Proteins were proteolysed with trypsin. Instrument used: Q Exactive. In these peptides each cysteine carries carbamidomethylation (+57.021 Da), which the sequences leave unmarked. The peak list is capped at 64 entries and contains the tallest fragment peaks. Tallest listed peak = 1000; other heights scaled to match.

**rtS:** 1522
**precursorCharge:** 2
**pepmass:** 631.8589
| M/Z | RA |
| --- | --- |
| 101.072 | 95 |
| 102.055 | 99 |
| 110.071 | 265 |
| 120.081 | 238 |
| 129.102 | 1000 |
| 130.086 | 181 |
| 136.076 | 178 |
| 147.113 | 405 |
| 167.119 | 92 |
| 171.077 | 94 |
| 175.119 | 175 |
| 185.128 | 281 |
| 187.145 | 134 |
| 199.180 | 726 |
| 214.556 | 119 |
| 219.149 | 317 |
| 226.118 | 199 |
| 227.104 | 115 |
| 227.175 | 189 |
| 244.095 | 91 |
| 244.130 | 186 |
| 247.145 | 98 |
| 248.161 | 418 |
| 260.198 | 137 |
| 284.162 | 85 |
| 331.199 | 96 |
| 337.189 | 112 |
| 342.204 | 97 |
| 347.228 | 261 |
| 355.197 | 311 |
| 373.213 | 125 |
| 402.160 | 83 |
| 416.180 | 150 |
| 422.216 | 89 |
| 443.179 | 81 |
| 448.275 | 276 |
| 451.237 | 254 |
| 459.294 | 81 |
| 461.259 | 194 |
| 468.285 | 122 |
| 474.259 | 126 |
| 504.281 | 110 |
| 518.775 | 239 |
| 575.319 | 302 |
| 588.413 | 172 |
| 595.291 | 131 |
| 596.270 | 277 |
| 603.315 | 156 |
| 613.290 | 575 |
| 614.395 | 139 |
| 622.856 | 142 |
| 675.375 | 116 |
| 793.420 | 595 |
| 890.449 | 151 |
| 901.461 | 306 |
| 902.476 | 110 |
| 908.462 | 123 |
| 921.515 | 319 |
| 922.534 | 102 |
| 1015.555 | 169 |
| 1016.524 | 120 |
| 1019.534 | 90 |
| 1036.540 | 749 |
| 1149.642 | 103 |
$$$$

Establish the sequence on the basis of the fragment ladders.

The neutral mass calculated from the precursor m/z 631.8589 and charge 2+ is 1261.703 Da.

y series read C-terminus first; origin at water plus a proton (19.018):
y1 147.113: +128.095 = K
y2 248.161: +101.048 = T
y4 474.259: +226.098 = a gap that could be E + P
y6 793.420: +319.161 = a gap that could be R + Y
y7 921.515: +128.095 = K
y8 1036.540: +115.025 = D
y9 1149.642: +113.102 = L/I
The last y ion falls 113.07 short of MH+, which corresponds to L/I

Start at 1.007 (a proton) and follow the b series from the N-terminus:
b2 227.175: +226.168 = tentatively L/I + L/I
b3 342.204: +115.029 = D
b ion 1015.555: +673.351 = an unassigned stretch
Last b ion to whole peptide (MH+, less water): 229.14 = a gap that could be K + T

Partial sequence: LLDK[gap 319.161][gap 226.098]TK. Any L could be I.

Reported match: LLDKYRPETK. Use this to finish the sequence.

The gap of 319.161 is YR, calculated 319.164.
The gap of 226.098 is PE, calculated 226.095.
Total: 1261.703 Da calculated, 1261.703 Da from the precursor.

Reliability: high, 99%
Fragment annotation: E immonium (102.06); y1-18 (129.10); y1-17 (130.09); Y immonium (136.08); y1 (147.11); a2 (199.18); b2 (227.18); y2 (248.16); b3 (342.20); y7^2 (461.26); y4 (474.26); y8^2 (518.78); y9^2 (575.32); p-18^2 (622.86); y6 (793.42); y7 (921.52); b8 (1015.56); y8-17 (1019.53); y8 (1036.54); y9 (1149.64)